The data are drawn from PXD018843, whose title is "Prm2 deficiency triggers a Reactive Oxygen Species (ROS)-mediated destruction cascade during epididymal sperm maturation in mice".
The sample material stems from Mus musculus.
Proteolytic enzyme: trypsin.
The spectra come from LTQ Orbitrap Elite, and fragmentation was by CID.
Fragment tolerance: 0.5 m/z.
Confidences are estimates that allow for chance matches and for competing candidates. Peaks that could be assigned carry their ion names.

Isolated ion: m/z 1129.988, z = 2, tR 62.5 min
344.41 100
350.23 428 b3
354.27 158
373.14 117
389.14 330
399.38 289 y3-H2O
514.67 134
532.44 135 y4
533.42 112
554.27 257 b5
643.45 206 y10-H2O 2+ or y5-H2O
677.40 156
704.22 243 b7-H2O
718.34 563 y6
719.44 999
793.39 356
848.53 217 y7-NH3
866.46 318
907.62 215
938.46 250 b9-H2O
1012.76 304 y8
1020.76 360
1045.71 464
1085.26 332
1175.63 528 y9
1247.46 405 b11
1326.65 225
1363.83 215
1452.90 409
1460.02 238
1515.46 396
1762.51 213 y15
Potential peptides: {"DAYFGPASM[Oxidation]QYFFGEDLER": "90%"}
Cleavages seen: 7 of 18
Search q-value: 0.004
Observed mass: 2257.961 Da
Order not shown by the fragments: D1-Y3, P6-Q10, G14-E15, D16-R19